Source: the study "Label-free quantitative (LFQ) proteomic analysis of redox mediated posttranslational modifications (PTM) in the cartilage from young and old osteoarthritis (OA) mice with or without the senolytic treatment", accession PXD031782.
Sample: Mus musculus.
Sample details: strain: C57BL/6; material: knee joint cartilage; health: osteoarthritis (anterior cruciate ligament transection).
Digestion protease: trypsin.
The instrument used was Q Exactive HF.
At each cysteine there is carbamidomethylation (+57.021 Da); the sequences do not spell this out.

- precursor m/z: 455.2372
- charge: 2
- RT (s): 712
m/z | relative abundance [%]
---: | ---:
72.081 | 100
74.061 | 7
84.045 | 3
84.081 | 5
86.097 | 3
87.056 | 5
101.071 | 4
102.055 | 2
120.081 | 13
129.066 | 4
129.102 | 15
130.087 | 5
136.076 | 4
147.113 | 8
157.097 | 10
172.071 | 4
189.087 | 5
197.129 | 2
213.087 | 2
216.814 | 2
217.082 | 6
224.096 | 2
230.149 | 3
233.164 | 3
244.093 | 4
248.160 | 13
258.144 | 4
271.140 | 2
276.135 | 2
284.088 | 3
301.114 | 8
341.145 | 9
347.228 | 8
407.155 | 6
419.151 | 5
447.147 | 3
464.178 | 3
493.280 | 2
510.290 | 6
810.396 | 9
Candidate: VGNEYVTK 0.99
Modified residues: none | Theoretical neutral mass: 908.4603 Da | Error: -0.5 ppm | Intensity explained: 75% | Backbone bonds with an ion: 7 of 7 | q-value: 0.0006 | Precursor neutral mass: 908.460 Da | Order taken from the database: none
Explained peaks: immonium V = 72.081, immonium T = 74.061, immonium E-H2O = 84.045, immonium K-NH3 = 84.081, immonium N = 87.056, immonium E = 102.055, a2+ = 129.102, y1-NH3+ = 130.087, immonium Y = 136.076, y1+ = 147.113, b2+ = 157.097, internal GN = 172.071, y2-H2O+ = 230.149, internal NE = 244.093, y2+ = 248.160, b3+ = 271.140, internal GNE = 301.114, y3+ = 347.228, internal NEY = 407.155, internal GNEY = 464.178, y4+ = 510.290, y7+ = 810.396